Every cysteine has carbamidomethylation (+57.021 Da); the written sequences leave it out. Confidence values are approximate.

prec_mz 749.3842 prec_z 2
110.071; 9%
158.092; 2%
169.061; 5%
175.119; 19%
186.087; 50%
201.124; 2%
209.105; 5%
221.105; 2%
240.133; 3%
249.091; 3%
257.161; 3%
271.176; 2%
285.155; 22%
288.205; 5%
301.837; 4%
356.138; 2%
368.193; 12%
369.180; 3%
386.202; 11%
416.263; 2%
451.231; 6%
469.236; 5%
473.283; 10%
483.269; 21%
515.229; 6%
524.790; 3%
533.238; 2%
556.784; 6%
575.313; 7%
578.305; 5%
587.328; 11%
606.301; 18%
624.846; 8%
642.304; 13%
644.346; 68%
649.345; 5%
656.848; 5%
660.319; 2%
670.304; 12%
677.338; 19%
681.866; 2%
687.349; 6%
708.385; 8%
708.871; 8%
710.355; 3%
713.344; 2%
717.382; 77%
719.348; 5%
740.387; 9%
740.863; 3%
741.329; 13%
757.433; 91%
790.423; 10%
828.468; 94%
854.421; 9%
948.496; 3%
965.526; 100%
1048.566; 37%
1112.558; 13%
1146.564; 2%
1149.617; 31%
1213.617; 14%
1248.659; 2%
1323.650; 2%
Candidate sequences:
- ANVTM(+15.99)HALGNGQLR - 0.99
Chemical formula: C61H104N22O20S | Monoisotopic mass: 1496.7518 Da | Precursor mass error: +1.4 ppm | Bonds covered: 12 of 13 | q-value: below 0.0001 | From protein: K Homology domain-containing protein (SMACR_06322, A0A8S9A2Y0) | Residues: 172-185 | Taxon: Sordaria macrospora
Peak annotations:
965.526  y9
828.468  y8
757.433  y7
717.382  prec-64^2+
644.346  y6
186.087  b2
1048.566  y10-64
1149.617  y11-64
285.155  b3
483.269  y9^2+
677.338  b7-64
175.119  y1
606.301  b6-64
1213.617  y11
642.304  a6
741.329  b7
1112.558  y10
368.193  b4-18
670.304  b6
587.328  y5
386.202  b4
473.283  y4
790.423  b8-64
740.387  prec-18^2+
854.421  b8
110.071  imm H
624.846  y12-64^2+
556.784  y10^2+
515.229  b5-18
169.061  b2-17
209.105  internal-HA
656.848  y12^2+
288.205  y2
369.180  b4-17
257.161  a3
524.790  y10-64^2+
740.863  prec-17^2+
249.091  internal-TM(+15.99)
948.496  y9-17
533.238  b5
1323.650  b13
713.344  a7
201.124  internal-VT
1146.564  b12-64
158.092  a2
356.138  internal-M(+15.99)HA
416.263  y3
271.176  y2-17

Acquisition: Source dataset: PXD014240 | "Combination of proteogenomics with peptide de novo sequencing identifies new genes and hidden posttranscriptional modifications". Organism of origin: Sordaria macrospora. Experimental condition: strain: R19027 (wild type); genotype: wild type; genome: PRJNA391581; material: mycelium; time: 7 days; medium: BMM liquid medium; method: trypsin digestion, pH 8. Enzyme: trypsin.